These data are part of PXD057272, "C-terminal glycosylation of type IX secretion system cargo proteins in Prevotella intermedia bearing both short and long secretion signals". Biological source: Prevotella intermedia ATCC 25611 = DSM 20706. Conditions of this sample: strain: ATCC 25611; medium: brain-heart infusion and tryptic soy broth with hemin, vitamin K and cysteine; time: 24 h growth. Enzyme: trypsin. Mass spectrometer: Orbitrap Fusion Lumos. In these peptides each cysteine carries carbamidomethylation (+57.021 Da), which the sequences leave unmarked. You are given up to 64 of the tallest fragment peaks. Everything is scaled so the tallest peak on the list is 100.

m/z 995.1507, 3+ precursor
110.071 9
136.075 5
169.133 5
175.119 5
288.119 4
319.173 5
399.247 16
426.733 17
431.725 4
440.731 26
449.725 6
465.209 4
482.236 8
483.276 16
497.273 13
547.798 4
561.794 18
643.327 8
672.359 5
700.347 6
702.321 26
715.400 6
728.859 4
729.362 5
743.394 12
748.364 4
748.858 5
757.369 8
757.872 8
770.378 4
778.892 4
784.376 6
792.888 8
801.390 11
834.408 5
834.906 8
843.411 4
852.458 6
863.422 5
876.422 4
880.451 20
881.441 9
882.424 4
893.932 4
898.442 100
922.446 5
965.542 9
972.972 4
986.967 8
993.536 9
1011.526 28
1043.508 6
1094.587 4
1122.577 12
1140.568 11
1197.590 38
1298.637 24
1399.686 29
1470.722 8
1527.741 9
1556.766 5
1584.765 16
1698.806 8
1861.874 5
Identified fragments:
H immonium	110.071
Y immonium	136.075
y1+	175.119
internal-TGE	288.119
y3+	319.173
b3+	399.247
b7-H2O++	431.725
b7++	440.731
y8++	449.725
y4-NH3+	465.209
y4+	482.236
b8++	497.273
b9++	561.794
b10++	643.327
b5+	672.359
b11++	700.347
y6+	702.321
a6+	715.400
b12++	728.859
b12++ M+1	729.362
b6+	743.394
b13-H2O++	748.364
b13-NH3++	748.858
b13++	757.369
b13++ M+1	757.872
b14++	792.888
y7+	801.390
b15-H2O++	834.408
b15-H2O++ M+1	834.906
b15++	843.411
a7+	852.458
b7-NH3+	863.422
b7+	880.451
b16++	893.932
y8+	898.442
b17++	922.446
a8+	965.542
b18++	986.967
b8+	993.536
y9+	1011.526
b19++	1043.508
a9+	1094.587
b9+	1122.577
y10+	1140.568
y11+	1197.590
y12+	1298.637
b11+	1399.686
y14+	1470.722
y15+	1527.741
a14+	1556.766
b14+	1584.765
y17+	1698.806
y18+	1861.874
Match: NKRW[Oxidation]AAHIEYNGGATTGELPVGYYGSR
Confidence: medium
Observed mass: 2982.430 Da